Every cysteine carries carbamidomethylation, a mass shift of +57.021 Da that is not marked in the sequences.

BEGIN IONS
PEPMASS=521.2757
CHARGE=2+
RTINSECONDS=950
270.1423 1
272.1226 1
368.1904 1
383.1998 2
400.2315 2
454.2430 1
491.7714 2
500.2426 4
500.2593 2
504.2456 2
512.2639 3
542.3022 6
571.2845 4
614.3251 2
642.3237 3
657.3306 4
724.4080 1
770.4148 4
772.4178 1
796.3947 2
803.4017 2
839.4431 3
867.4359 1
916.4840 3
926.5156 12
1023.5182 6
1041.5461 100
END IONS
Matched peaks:
1041.55  precursor
926.52  y9
542.30  y6
657.33  y7
500.24  b4
571.28  b5
770.41  y8
512.26  precursor-H2O++
642.32  b6
383.20  y4-NH3
400.23  y4
614.33  a6
796.39  b8
867.44  b9
454.24  y5-NH3
368.19  b3-NH3
Candidate: DRLDAAPGAR (confidence 0.99)
Elemental formula: C42H72N16O15
Mass error: +0.5 ppm
Bonds covered: 8 of 9
Species: Caulobacter vibrioides
Observed mass: 1040.537 Da
Stretches of unproven order: P7-G8

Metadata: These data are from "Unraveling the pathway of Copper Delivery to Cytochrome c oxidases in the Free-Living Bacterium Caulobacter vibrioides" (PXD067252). Species sampled: Caulobacter vibrioides NA1000. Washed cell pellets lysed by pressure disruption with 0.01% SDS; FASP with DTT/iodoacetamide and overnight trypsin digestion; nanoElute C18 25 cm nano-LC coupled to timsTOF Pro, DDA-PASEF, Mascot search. Sample conditions: strain: NA1000; material: whole cells. Digestion was done with trypsin. Run on timsTOF Pro.